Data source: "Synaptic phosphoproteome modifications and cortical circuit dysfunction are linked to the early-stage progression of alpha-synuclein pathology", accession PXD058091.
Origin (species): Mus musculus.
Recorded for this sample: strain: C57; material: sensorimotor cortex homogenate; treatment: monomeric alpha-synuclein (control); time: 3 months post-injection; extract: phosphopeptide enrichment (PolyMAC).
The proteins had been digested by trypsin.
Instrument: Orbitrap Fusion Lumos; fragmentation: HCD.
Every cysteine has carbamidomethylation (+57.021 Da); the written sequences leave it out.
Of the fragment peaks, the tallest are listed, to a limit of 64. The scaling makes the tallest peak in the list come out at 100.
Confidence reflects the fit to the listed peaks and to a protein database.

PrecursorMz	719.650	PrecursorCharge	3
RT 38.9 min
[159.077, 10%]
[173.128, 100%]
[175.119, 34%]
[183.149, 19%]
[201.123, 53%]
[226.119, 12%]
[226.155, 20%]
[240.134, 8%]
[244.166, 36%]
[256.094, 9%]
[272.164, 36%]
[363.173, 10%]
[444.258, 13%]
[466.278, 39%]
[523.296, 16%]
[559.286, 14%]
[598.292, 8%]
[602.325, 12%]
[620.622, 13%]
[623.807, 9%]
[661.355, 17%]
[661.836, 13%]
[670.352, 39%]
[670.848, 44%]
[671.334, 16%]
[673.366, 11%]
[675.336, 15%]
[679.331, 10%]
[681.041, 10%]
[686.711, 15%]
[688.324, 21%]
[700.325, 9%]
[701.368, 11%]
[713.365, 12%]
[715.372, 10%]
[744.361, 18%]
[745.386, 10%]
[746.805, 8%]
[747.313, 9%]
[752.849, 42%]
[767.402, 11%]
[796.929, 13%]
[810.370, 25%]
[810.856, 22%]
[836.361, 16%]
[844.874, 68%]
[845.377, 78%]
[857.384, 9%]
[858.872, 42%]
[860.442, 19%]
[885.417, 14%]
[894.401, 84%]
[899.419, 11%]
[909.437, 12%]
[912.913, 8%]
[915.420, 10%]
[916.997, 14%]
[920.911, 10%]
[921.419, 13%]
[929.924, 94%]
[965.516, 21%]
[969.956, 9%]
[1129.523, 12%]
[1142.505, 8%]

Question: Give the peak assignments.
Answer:
m/z 173.13: a2
m/z 175.12: y1
m/z 201.12: b2
m/z 244.17: a3
m/z 272.16: b3
m/z 559.29: y9(2+)
m/z 623.81: y10(2+)
m/z 679.33: y11-18(2+)
m/z 688.32: y11(2+)
m/z 752.85: y12(2+)
m/z 810.37: y13(2+)
m/z 844.87: y14-98(2+)
m/z 845.38: y14-98(2+)+i
m/z 894.40: y15-98(2+)
m/z 929.92: y16-98(2+)
m/z 1142.51: b11-98

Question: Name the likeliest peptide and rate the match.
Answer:
#1 SLAVS[Phospho]DEEEAEEEAEKRR 0.99

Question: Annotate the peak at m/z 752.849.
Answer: The signal at m/z 752.849 is annotated y12(2+): the last 12 residues (EEEAEEEAEKRR), charge 2+.

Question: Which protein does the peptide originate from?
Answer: ATPase MORC2A (Morc2a, Q69ZX6), residues 737 to 754.

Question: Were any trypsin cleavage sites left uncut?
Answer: 2, namely after K16 and R17.